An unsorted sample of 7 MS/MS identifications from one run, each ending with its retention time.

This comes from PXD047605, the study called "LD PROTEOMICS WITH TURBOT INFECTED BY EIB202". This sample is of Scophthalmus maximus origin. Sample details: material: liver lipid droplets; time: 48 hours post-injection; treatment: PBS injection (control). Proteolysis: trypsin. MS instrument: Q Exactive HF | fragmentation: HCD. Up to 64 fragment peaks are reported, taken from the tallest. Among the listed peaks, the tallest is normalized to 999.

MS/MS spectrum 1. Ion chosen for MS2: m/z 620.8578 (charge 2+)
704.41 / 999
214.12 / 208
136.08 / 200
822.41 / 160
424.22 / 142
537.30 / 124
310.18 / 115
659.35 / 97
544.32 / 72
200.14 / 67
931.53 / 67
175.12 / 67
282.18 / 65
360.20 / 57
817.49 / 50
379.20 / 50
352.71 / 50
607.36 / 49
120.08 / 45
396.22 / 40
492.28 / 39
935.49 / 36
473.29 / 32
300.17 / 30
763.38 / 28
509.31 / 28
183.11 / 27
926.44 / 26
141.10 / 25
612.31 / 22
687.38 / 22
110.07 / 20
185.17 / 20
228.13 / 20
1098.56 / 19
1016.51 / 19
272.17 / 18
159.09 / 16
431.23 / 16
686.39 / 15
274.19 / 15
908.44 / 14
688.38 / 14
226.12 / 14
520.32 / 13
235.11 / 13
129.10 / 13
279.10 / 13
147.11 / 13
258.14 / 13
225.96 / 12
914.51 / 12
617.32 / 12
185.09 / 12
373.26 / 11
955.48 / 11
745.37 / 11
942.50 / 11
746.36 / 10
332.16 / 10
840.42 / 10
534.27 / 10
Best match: [-17.0265]-QVVNIPSFVVR, secure, 99%
Marked peaks:
704.41 / 999 [y6]
214.12 / 208 [internal VN]
136.08 / 200 [n/a]
822.41 / 160 [n/a]
424.22 / 142 [b4]
537.30 / 124 [b5]
310.18 / 115 [b3]
659.35 / 97 [n/a]
544.32 / 72 [n/a]
200.14 / 67 [internal NI-CO]
931.53 / 67 [y8]
175.12 / 67 [y1]
282.18 / 65 [a3]
360.20 / 57 [n/a]
817.49 / 50 [y7]
379.20 / 50 [n/a]
352.71 / 50 [y6^2]
607.36 / 49 [y5]
120.08 / 45 [imm. F]
396.22 / 40 [a4]
492.28 / 39 [n/a]
935.49 / 36 [n/a]
473.29 / 32 [n/a]
300.17 / 30 [n/a]
763.38 / 28 [n/a]
509.31 / 28 [a5]
183.11 / 27 [a2]
926.44 / 26 [n/a]
141.10 / 25 [n/a]
612.31 / 22 [n/a]
687.38 / 22 [y6-NH3]
110.07 / 20 [n/a]
185.17 / 20 [n/a]
228.13 / 20 [internal NI]
1098.56 / 19 [n/a]
1016.51 / 19 [n/a]
272.17 / 18 [n/a]
159.09 / 16 [n/a]
431.23 / 16 [internal PSFV]
686.39 / 15 [y6-H2O]
274.19 / 15 [y2]
908.44 / 14 [n/a]
688.38 / 14 [n/a]
226.12 / 14 [n/a]
520.32 / 13 [y4]
235.11 / 13 [internal SF]
129.10 / 13 [n/a]
279.10 / 13 [n/a]
147.11 / 13 [n/a]
258.14 / 13 [n/a]
225.96 / 12 [n/a]
914.51 / 12 [y8-NH3]
617.32 / 12 [n/a]
185.09 / 12 [internal PS]
373.26 / 11 [y3]
955.48 / 11 [n/a]
745.37 / 11 [n/a]
942.50 / 11 [n/a]
746.36 / 10 [n/a]
332.16 / 10 [internal PSF]
840.42 / 10 [n/a]
534.27 / 10 [n/a]
Likely co-fragmented peptide: LWAYTQYLYDALGQR, 3+, precursor 620.98. Ions: 300.17 [b2]; 360.20 [y3]; 544.32 [y5]; 659.35 [y6]; 763.38 [b6]; 822.41 [y7]; 926.44 [b7]; 935.49 [y8]; 1098.56 [y9]
Elution time: 75.4 minutes

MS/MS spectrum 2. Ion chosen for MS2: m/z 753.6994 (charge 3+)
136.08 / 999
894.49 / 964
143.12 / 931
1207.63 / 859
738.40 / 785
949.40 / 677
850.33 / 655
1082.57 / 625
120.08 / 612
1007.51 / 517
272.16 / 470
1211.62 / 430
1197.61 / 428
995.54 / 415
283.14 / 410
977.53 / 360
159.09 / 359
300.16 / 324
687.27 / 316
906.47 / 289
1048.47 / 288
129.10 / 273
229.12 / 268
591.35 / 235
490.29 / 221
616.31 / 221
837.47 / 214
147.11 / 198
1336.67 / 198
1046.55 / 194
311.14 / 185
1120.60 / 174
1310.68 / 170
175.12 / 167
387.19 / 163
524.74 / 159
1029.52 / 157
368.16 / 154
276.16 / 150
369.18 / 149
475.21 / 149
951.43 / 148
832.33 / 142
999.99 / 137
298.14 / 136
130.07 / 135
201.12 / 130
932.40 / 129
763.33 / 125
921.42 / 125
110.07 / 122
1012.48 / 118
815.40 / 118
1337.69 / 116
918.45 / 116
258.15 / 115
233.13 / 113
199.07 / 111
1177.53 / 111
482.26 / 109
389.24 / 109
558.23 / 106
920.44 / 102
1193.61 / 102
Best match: WGDAGAEYVVESTGVFTTIEK, secure, 99%
Marked peaks:
136.08 / 999 [imm. Y]
894.49 / 964 [y8]
143.12 / 931 [n/a]
1207.63 / 859 [n/a]
738.40 / 785 [y6]
949.40 / 677 [b9]
850.33 / 655 [b8]
1082.57 / 625 [y10]
120.08 / 612 [imm. F]
1007.51 / 517 [n/a]
272.16 / 470 [n/a]
1211.62 / 430 [y11]
1197.61 / 428 [n/a]
995.54 / 415 [y9]
283.14 / 410 [n/a]
977.53 / 360 [y9-H2O]
159.09 / 359 [imm. W]
300.16 / 324 [n/a]
687.27 / 316 [b7]
906.47 / 289 [y17-H2O^2]
1048.47 / 288 [b10]
129.10 / 273 [y1-H2O]
229.12 / 268 [internal VE]
591.35 / 235 [n/a]
490.29 / 221 [y4]
616.31 / 221 [n/a]
837.47 / 214 [y7]
147.11 / 198 [y1]
1336.67 / 198 [n/a]
1046.55 / 194 [n/a]
311.14 / 185 [n/a]
1120.60 / 174 [n/a]
1310.68 / 170 [y12]
175.12 / 167 [n/a]
387.19 / 163 [n/a]
524.74 / 159 [n/a]
1029.52 / 157 [n/a]
368.16 / 154 [n/a]
276.16 / 150 [y2]
369.18 / 149 [n/a]
475.21 / 149 [n/a]
951.43 / 148 [n/a]
832.33 / 142 [b8-H2O]
999.99 / 137 [y19-NH3^2]
298.14 / 136 [n/a]
130.07 / 135 [y2-NH3^2]
201.12 / 130 [internal VE-CO]
932.40 / 129 [n/a]
763.33 / 125 [n/a]
921.42 / 125 [n/a]
110.07 / 122 [n/a]
1012.48 / 118 [n/a]
815.40 / 118 [n/a]
1337.69 / 116 [n/a]
918.45 / 116 [n/a]
258.15 / 115 [y2-H2O]
233.13 / 113 [n/a]
199.07 / 111 [n/a]
1177.53 / 111 [b11]
482.26 / 109 [n/a]
389.24 / 109 [y3]
558.23 / 106 [b6]
920.44 / 102 [n/a]
1193.61 / 102 [y11-H2O]
Elution time: 68.5 minutes

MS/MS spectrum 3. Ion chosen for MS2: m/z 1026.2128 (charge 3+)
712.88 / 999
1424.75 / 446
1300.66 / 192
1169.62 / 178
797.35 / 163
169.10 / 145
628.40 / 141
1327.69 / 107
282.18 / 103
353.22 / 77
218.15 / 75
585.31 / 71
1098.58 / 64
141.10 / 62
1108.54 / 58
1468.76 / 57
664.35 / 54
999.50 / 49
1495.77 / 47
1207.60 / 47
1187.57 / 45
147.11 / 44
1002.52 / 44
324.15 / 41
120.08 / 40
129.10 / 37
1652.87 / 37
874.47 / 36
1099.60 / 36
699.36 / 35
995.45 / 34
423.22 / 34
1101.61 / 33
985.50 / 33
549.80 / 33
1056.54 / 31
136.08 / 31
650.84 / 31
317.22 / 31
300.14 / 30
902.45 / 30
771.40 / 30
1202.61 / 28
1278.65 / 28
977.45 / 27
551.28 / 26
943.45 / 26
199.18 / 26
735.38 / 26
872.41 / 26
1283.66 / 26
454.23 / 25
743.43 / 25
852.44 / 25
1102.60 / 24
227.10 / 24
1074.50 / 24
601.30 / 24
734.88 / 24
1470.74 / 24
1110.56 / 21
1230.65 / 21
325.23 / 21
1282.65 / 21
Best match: LIGDPNLEFVAMPALAPPEVQMDPTLVAK, secure, 99%
Marked peaks:
712.88 / 999 [y13^2]
1424.75 / 446 [y13]
1300.66 / 192 [b12]
1169.62 / 178 [b11]
797.35 / 163 [n/a]
169.10 / 145 [internal PA]
628.40 / 141 [y6]
1327.69 / 107 [y12]
282.18 / 103 [internal PAL]
353.22 / 77 [internal PALA]
218.15 / 75 [y2]
585.31 / 71 [n/a]
1098.58 / 64 [b10]
141.10 / 62 [internal PA-CO]
1108.54 / 58 [n/a]
1468.76 / 57 [b14]
664.35 / 54 [y12^2]
999.50 / 49 [b9]
1495.77 / 47 [y14]
1207.60 / 47 [n/a]
1187.57 / 45 [n/a]
147.11 / 44 [y1]
1002.52 / 44 [y9]
324.15 / 41 [internal PPE]
120.08 / 40 [imm. F]
129.10 / 37 [y1-H2O]
1652.87 / 37 [b16]
874.47 / 36 [y8]
1099.60 / 36 [n/a]
699.36 / 35 [n/a]
995.45 / 34 [n/a]
423.22 / 34 [internal PPEV]
1101.61 / 33 [y10]
985.50 / 33 [y9-NH3]
549.80 / 33 [n/a]
1056.54 / 31 [n/a]
136.08 / 31 [n/a]
650.84 / 31 [n/a]
317.22 / 31 [y3]
300.14 / 30 [internal AMP]
902.45 / 30 [n/a]
771.40 / 30 [n/a]
1202.61 / 28 [n/a]
1278.65 / 28 [n/a]
977.45 / 27 [n/a]
551.28 / 26 [internal PPEVQ]
943.45 / 26 [n/a]
199.18 / 26 [a2]
735.38 / 26 [n/a]
872.41 / 26 [n/a]
1283.66 / 26 [b12-H2O 13C]
454.23 / 25 [internal PNLE]
743.43 / 25 [y7]
852.44 / 25 [b8]
1102.60 / 24 [n/a]
227.10 / 24 [internal PE]
1074.50 / 24 [n/a]
601.30 / 24 [internal PNLEF]
734.88 / 24 [n/a]
1470.74 / 24 [n/a]
1110.56 / 21 [n/a]
1230.65 / 21 [y11]
325.23 / 21 [n/a]
1282.65 / 21 [b12-H2O]
Elution time: 83.7 minutes

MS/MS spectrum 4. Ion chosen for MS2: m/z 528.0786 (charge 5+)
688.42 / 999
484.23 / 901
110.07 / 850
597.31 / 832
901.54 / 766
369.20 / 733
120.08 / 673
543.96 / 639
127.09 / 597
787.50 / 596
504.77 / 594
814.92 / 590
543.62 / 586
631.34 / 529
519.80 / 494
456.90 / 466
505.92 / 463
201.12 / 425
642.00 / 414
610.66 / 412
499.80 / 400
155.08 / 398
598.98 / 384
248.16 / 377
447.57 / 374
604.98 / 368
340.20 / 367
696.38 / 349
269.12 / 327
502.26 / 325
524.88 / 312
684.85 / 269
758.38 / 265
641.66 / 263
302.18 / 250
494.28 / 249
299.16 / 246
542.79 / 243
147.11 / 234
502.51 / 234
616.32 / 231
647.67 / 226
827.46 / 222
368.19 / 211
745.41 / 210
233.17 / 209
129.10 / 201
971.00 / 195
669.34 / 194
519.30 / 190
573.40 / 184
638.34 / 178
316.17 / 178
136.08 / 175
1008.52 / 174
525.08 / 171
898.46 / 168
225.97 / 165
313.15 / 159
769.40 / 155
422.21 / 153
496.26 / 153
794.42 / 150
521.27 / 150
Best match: RHVTHPDIQFHFLPSQVIDHGR, secure, 99%
Marked peaks:
688.42 / 999 [n/a]
484.23 / 901 [y4]
110.07 / 850 [imm. H]
597.31 / 832 [y5]
901.54 / 766 [n/a]
369.20 / 733 [y3]
120.08 / 673 [imm. F]
543.96 / 639 [b13^3 13C]
127.09 / 597 [n/a]
787.50 / 596 [n/a]
504.77 / 594 [y9^2]
814.92 / 590 [b13^2]
543.62 / 586 [b13^3]
631.34 / 529 [b5]
519.80 / 494 [n/a]
456.90 / 466 [b11^3]
505.92 / 463 [b12^3]
201.12 / 425 [internal VT]
642.00 / 414 [n/a]
610.66 / 412 [n/a]
499.80 / 400 [n/a]
155.08 / 398 [n/a]
598.98 / 384 [n/a]
248.16 / 377 [n/a]
447.57 / 374 [n/a]
604.98 / 368 [b15^3]
340.20 / 367 [n/a]
696.38 / 349 [y6]
269.12 / 327 [n/a]
502.26 / 325 [n/a]
524.88 / 312 [n/a]
684.85 / 269 [b11^2]
758.38 / 265 [b12^2]
641.66 / 263 [n/a]
302.18 / 250 [n/a]
494.28 / 249 [b4]
299.16 / 246 [y5^2]
542.79 / 243 [b9^2]
147.11 / 234 [n/a]
502.51 / 234 [n/a]
616.32 / 231 [b10^2]
647.67 / 226 [b16^3]
827.46 / 222 [n/a]
368.19 / 211 [n/a]
745.41 / 210 [n/a]
233.17 / 209 [n/a]
129.10 / 201 [n/a]
971.00 / 195 [b16^2]
669.34 / 194 [y17^3]
519.30 / 190 [n/a]
573.40 / 184 [n/a]
638.34 / 178 [n/a]
316.17 / 178 [b5^2]
136.08 / 175 [n/a]
1008.52 / 174 [y9]
525.08 / 171 [n/a]
898.46 / 168 [b15-NH3^2]
225.97 / 165 [n/a]
313.15 / 159 [internal PSQ]
769.40 / 155 [n/a]
422.21 / 153 [b7^2]
496.26 / 153 [y9-NH3^2]
794.42 / 150 [n/a]
521.27 / 150 [n/a]
Likely co-fragmented peptide: GPNVDLLVTK, 2+, precursor 528.31. Ions: 147.11 [y1]; 155.08 [b2]; 248.16 [y2]; 269.12 [b3]; 368.19 [b4]; 573.40 [y5]; 688.42 [y6]; 787.50 [y7]; 901.54 [y8]
Elution time: 34.6 minutes

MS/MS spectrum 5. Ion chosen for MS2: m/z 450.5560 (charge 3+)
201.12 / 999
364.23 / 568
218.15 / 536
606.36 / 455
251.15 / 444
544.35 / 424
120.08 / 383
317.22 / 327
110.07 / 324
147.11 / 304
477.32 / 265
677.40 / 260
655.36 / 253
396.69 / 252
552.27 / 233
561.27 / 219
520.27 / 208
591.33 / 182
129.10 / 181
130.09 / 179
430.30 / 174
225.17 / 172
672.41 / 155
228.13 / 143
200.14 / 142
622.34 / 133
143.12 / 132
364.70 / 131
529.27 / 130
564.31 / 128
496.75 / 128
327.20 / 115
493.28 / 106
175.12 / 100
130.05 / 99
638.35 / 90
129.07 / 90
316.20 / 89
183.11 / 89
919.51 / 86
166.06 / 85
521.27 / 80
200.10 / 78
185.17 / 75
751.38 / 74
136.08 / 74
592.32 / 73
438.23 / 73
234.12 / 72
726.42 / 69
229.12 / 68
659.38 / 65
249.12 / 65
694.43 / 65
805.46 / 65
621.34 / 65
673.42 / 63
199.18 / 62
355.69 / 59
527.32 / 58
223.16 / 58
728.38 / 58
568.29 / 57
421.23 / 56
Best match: DLESLHSFVM[+15.9949]R, secure, 99%
Marked peaks:
201.12 / 999 [a2]
364.23 / 568 [n/a]
218.15 / 536 [n/a]
606.36 / 455 [n/a]
251.15 / 444 [n/a]
544.35 / 424 [n/a]
120.08 / 383 [imm. F]
317.22 / 327 [n/a]
110.07 / 324 [imm. H]
147.11 / 304 [n/a]
477.32 / 265 [n/a]
677.40 / 260 [n/a]
655.36 / 253 [n/a]
396.69 / 252 [y6^2]
552.27 / 233 [y9-H2O^2]
561.27 / 219 [y9^2]
520.27 / 208 [n/a]
591.33 / 182 [y5-CH4SO]
129.10 / 181 [n/a]
130.09 / 179 [n/a]
430.30 / 174 [n/a]
225.17 / 172 [n/a]
672.41 / 155 [n/a]
228.13 / 143 [n/a]
200.14 / 142 [n/a]
622.34 / 133 [n/a]
143.12 / 132 [n/a]
364.70 / 131 [y6-CH4SO^2]
529.27 / 130 [y9-CH4SO^2]
564.31 / 128 [n/a]
496.75 / 128 [y8^2]
327.20 / 115 [n/a]
493.28 / 106 [n/a]
175.12 / 100 [y1]
130.05 / 99 [n/a]
638.35 / 90 [n/a]
129.07 / 90 [n/a]
316.20 / 89 [n/a]
183.11 / 89 [n/a]
919.51 / 86 [n/a]
166.06 / 85 [n/a]
521.27 / 80 [n/a]
200.10 / 78 [n/a]
185.17 / 75 [n/a]
751.38 / 74 [n/a]
136.08 / 74 [n/a]
592.32 / 73 [n/a]
438.23 / 73 [n/a]
234.12 / 72 [n/a]
726.42 / 69 [n/a]
229.12 / 68 [b2]
659.38 / 65 [n/a]
249.12 / 65 [n/a]
694.43 / 65 [n/a]
805.46 / 65 [n/a]
621.34 / 65 [n/a]
673.42 / 63 [n/a]
199.18 / 62 [n/a]
355.69 / 59 [n/a]
527.32 / 58 [n/a]
223.16 / 58 [n/a]
728.38 / 58 [y6-CH4SO]
568.29 / 57 [y4]
421.23 / 56 [y3]
Likely co-fragmented peptide: IHLLEAQNLVAK, 3+, precursor 450.27. Ions: 147.11 [y1]; 218.15 [y2]; 251.15 [b2]; 317.22 [y3]; 364.23 [b3]; 430.30 [y4]; 477.32 [b4]; 544.35 [y5]; 606.36 [b5]; 672.41 [y6]; 677.40 [b6]
Elution time: 34.9 minutes

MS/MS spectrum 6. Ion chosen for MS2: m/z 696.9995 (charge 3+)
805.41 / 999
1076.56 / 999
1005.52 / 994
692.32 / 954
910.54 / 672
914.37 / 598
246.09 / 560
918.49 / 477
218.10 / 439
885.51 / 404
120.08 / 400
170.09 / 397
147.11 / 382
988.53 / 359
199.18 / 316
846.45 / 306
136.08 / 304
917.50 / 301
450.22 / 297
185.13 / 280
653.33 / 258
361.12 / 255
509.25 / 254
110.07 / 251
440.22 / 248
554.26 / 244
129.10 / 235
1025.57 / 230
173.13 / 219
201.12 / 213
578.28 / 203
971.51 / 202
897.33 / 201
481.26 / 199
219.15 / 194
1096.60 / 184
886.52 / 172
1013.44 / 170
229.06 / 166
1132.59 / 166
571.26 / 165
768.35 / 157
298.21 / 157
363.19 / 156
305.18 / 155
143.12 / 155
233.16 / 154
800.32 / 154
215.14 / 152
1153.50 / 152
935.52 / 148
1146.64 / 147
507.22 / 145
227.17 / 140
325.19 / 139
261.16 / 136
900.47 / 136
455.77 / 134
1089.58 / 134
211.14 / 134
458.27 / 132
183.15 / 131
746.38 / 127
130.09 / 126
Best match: NMDPLNDNVASLLNQSTDK, secure, 99%
Marked peaks:
805.41 / 999 [y7]
1076.56 / 999 [y10]
1005.52 / 994 [y9]
692.32 / 954 [y6]
910.54 / 672 [n/a]
914.37 / 598 [b8]
246.09 / 560 [b2]
918.49 / 477 [y8]
218.10 / 439 [a2]
885.51 / 404 [n/a]
120.08 / 400 [n/a]
170.09 / 397 [n/a]
147.11 / 382 [y1]
988.53 / 359 [n/a]
199.18 / 316 [internal LL-CO]
846.45 / 306 [n/a]
136.08 / 304 [n/a]
917.50 / 301 [n/a]
450.22 / 297 [y4]
185.13 / 280 [n/a]
653.33 / 258 [n/a]
361.12 / 255 [b3]
509.25 / 254 [n/a]
110.07 / 251 [n/a]
440.22 / 248 [internal DPLN]
554.26 / 244 [n/a]
129.10 / 235 [y1-H2O]
1025.57 / 230 [n/a]
173.13 / 219 [internal SL-CO]
201.12 / 213 [internal SL]
578.28 / 203 [y5]
971.51 / 202 [n/a]
897.33 / 201 [b8-NH3]
481.26 / 199 [n/a]
219.15 / 194 [n/a]
1096.60 / 184 [n/a]
886.52 / 172 [n/a]
1013.44 / 170 [b9]
229.06 / 166 [b2-NH3]
1132.59 / 166 [n/a]
571.26 / 165 [b5]
768.35 / 157 [n/a]
298.21 / 157 [n/a]
363.19 / 156 [y3]
305.18 / 155 [n/a]
143.12 / 155 [n/a]
233.16 / 154 [n/a]
800.32 / 154 [b7]
215.14 / 152 [n/a]
1153.50 / 152 [b11-H2O]
935.52 / 148 [n/a]
1146.64 / 147 [n/a]
507.22 / 145 [n/a]
227.17 / 140 [internal LL]
325.19 / 139 [internal PLN]
261.16 / 136 [n/a]
900.47 / 136 [y8-H2O]
455.77 / 134 [n/a]
1089.58 / 134 [n/a]
211.14 / 134 [internal PL]
458.27 / 132 [n/a]
183.15 / 131 [internal PL-CO]
746.38 / 127 [n/a]
130.09 / 126 [y1-NH3]
Likely co-fragmented peptide: IALADPELLPSVR, 2+, precursor 697.41. Ions: 185.13 [b2]; 298.21 [b3]; 458.27 [y4]; 910.54 [y8]; 1025.57 [y9]; 1096.60 [y10]
Elution time: 59.0 minutes

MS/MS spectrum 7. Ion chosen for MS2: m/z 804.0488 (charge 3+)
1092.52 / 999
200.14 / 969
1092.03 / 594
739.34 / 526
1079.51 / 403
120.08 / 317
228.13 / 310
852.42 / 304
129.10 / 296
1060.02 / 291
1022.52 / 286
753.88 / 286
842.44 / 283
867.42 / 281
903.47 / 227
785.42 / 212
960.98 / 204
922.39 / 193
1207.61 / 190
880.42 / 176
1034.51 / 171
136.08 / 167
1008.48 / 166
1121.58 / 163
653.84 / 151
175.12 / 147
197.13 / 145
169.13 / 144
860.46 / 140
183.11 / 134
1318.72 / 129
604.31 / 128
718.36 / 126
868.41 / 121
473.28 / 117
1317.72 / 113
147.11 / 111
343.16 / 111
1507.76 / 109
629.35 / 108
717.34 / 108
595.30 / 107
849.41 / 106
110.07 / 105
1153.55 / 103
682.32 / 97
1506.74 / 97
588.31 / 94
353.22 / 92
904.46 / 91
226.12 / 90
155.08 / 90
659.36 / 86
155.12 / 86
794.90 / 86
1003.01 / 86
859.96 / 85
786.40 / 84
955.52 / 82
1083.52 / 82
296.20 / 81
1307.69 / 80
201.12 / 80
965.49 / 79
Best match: NLDM[+15.9949]DSIVAEVKAQYEDIANR, probable, 90%
Marked peaks:
1092.52 / 999 [n/a]
200.14 / 969 [a2]
1092.03 / 594 [y19^2]
739.34 / 526 [n/a]
1079.51 / 403 [y9]
120.08 / 317 [n/a]
228.13 / 310 [b2]
852.42 / 304 [n/a]
129.10 / 296 [n/a]
1060.02 / 291 [y19-CH4SO^2]
1022.52 / 286 [n/a]
753.88 / 286 [y13^2]
842.44 / 283 [n/a]
867.42 / 281 [n/a]
903.47 / 227 [y16^2]
785.42 / 212 [n/a]
960.98 / 204 [y17^2]
922.39 / 193 [n/a]
1207.61 / 190 [y10]
880.42 / 176 [y7]
1034.51 / 171 [y18^2]
136.08 / 167 [imm. Y]
1008.48 / 166 [y8]
1121.58 / 163 [n/a]
653.84 / 151 [y11^2]
175.12 / 147 [y1]
197.13 / 145 [n/a]
169.13 / 144 [n/a]
860.46 / 140 [y15^2 13C]
183.11 / 134 [internal SI-H2O]
1318.72 / 129 [n/a]
604.31 / 128 [y10^2]
718.36 / 126 [y12^2]
868.41 / 121 [n/a]
473.28 / 117 [y4]
1317.72 / 113 [n/a]
147.11 / 111 [n/a]
343.16 / 111 [b3]
1507.76 / 109 [n/a]
629.35 / 108 [n/a]
717.34 / 108 [y6]
595.30 / 107 [y10-H2O^2]
849.41 / 106 [n/a]
110.07 / 105 [n/a]
1153.55 / 103 [n/a]
682.32 / 97 [n/a]
1506.74 / 97 [y13]
588.31 / 94 [y5]
353.22 / 92 [n/a]
904.46 / 91 [n/a]
226.12 / 90 [n/a]
155.08 / 90 [n/a]
659.36 / 86 [n/a]
155.12 / 86 [n/a]
794.90 / 86 [y14-NH3^2]
1003.01 / 86 [n/a]
859.96 / 85 [y15^2]
786.40 / 84 [n/a]
955.52 / 82 [n/a]
1083.52 / 82 [y19-NH3^2]
296.20 / 81 [n/a]
1307.69 / 80 [n/a]
201.12 / 80 [internal SI]
965.49 / 79 [n/a]
Likely co-fragmented peptide: HLEASLSEPGAPVVGILGTGDFSR, 3+, precursor 803.75. Ions: 682.32 [y6]; 739.34 [y7]; 852.42 [y8]; 867.42 [b8]; 1022.52 [y10]; 1317.72 [y13]
Elution time: 62.5 minutes